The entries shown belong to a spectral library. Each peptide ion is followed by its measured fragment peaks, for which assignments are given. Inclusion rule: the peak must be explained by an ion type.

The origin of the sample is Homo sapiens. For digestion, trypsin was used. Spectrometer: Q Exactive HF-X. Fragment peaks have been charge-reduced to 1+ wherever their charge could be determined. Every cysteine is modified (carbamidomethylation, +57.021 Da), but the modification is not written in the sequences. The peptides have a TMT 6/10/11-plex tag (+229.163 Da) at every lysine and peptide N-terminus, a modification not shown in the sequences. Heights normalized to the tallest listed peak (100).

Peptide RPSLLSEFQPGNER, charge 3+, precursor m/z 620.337
101.071;16[immonium Q]  102.055;13[immonium E]  120.081;63[immonium F]  158.093;11[y1-NH3]  175.119;59[y1]
230.171;66[intact tag]  269.125;15[PGN internal]  475.227;14[y4]  553.331;12[b3-NH3]  555.254;16[y5-NH3]
572.280;100[y5]  655.447;35[a4]  666.415;16[b4-NH3]  683.312;14[y6-NH3]  683.440;10[b4]
700.340;10[y6]  768.531;25[a5]  796.527;14[b5]  883.558;18[b6]  1012.601;69[b7]
1063.484;12[y9]  1131.676;16[a8]  1159.672;20[b8]
Estimated probability: 0.99

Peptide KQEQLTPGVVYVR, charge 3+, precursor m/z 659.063
136.076;34[immonium Y]  155.082;15[PG internal]  158.093;10[y1-NH3]  175.120;65[y1]  230.171;80[intact tag]
235.145;10[VY-CO internal]  254.151;23[PGV internal]  257.162;12[y2-NH3]  263.140;11[VY internal]  353.220;13[PGVV internal]
536.321;9[y4]  559.435;15[a1]  587.430;16[b1]  687.494;13[a2]  692.411;15[y6]
715.489;16[b2]  789.465;76[y7]  816.537;33[a3]  844.532;65[b3]  944.596;56[a4]
972.591;100[b4]  1003.600;16[y9]  1057.681;36[a5]  1085.676;53[b5]  1131.658;11[y10]
1158.729;18[a6]  1168.712;15[b6-H2O]  1186.724;61[b6]  1340.798;46[b8]  1439.868;25[b9]
1538.939;12[b10]
Estimated probability: 0.99

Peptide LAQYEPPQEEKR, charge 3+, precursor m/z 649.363
102.055;17[immonium E]  112.087;13[immonium R-NH3]  136.076;29[immonium Y]  175.119;13[y1]  230.171;100[intact tag]
343.255;9[b1]  414.293;19[b2]  542.351;29[b3]  548.307;10[y7-NH3 2+]  705.414;18[b4]
744.415;7[QEEK internal]  834.457;19[b5]  1112.631;94[y7]
Estimated probability: 0.99

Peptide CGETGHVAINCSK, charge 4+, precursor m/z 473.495
110.072;62[immonium H]  133.043;11[immonium C(cam)]  230.171;87[intact tag]  376.277;74[y1]  463.309;31[y2]
623.339;6[y3]  734.336;24[b5]  843.401;56[a6]  871.395;100[b6]  970.464;51[b7]
1041.502;55[b8]
Estimated probability: 0.99

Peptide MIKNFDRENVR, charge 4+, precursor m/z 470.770
112.087;14[immonium R-NH3]  120.081;34[immonium F]  158.093;12[y1-NH3]  175.119;59[y1]  230.171;100[intact tag]
274.188;8[y2]  361.211;22[b1]  388.231;14[y3]  473.299;30[b4 2+]  517.274;19[y4]
656.348;16[y5-NH3]  673.375;35[y5]  771.377;8[y6-NH3]  803.560;7[a3]  831.554;32[b3]
1032.487;7[y8-NH3]  1207.694;23[b6]  1519.857;7[y10]
Estimated probability: 0.99